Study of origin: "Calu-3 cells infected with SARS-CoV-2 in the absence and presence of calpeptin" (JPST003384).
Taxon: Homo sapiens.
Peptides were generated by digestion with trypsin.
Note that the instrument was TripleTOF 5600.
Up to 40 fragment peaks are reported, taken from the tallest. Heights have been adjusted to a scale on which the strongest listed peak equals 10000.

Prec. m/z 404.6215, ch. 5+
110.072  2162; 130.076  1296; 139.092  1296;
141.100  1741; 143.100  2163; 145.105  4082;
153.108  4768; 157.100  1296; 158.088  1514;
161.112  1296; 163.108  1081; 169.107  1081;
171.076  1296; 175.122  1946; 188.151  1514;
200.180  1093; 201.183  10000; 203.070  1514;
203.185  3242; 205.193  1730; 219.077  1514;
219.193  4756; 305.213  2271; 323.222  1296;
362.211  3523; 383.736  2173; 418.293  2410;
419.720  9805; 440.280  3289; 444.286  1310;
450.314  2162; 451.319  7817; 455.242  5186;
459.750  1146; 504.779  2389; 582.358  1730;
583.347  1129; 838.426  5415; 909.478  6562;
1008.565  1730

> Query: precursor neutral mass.
The neutral mass is 2018.071 Da, from (m/z − 1.00728) × 5.

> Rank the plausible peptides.
* [+304.2054]-RFDDAVVQSDMK[+304.2054]	firm, 99%

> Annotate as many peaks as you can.
whole tag = 305.213; b(3)^2 = 362.211; b(4)^2 = 419.720; y(1) = 451.319; b(5)^2 = 455.242; b(6)^2 = 504.779; y(2) = 582.358; b(4) = 838.426; b(5) = 909.478

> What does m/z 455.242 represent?
The m/z 455.242 peak is b(5)^2, meaning the first 5 residues (RFDDA), charge 2+.

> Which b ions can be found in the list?
b3, b4, b5 and b6.

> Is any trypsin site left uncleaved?
Yes, 1; the enzyme did not cut after R1.